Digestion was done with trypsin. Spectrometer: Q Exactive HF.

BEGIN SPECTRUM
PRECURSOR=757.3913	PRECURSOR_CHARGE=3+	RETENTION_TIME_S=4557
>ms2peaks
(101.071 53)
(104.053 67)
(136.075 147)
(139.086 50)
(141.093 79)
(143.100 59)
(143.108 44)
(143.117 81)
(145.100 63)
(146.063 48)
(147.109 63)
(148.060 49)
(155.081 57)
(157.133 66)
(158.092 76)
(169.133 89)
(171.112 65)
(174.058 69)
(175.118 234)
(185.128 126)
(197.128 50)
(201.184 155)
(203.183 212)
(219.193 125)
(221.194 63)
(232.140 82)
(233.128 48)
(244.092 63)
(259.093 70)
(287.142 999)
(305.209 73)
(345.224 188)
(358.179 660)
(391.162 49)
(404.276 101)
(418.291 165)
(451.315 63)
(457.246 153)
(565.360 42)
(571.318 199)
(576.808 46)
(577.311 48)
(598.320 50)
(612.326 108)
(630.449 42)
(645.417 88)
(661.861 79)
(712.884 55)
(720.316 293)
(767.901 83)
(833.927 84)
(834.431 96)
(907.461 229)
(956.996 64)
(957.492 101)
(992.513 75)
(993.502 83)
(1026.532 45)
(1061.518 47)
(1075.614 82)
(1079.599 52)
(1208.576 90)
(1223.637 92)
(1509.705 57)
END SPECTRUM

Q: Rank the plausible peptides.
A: (ac)-MLAVFDQTVAK(itraq8)C(mmts)PEGLR (prob. 99%)

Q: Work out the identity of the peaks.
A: b2 at 287.14; b3 at 358.18; y6 at 720.32; y1 at 175.12; y13²⁺ at 907.46; y5 at 571.32; y3 at 345.22; b4 at 457.25; internal-LA at 185.13; y8²⁺ at 612.33; y14²⁺ iso1 at 957.49; y12²⁺ iso1 at 834.43; y12²⁺ at 833.93; y11-NH3²⁺ at 767.90; internal-AV-CO at 143.12; y9²⁺ at 661.86; y1-NH3 at 158.09; y15²⁺ at 992.51; intact tag at 305.21; b1 at 174.06; imm(M) at 104.05; internal-LA-CO at 157.13; internal-AV at 171.11; y14²⁺ at 957.00; internal-DQ at 244.09; imm(Q) at 101.07; internal-FDQ at 391.16; a1 at 146.06; y7²⁺ iso1 at 577.31; y7²⁺ at 576.81

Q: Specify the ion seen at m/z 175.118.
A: For m/z 175.118, the assignment is y1: the last residue (R), charge 1+.

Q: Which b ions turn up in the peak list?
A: b1, b2, b3 and b4.

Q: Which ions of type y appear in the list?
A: y1, y3, y5, y6, y7, y8, y9, y12, y13, y14 and y15.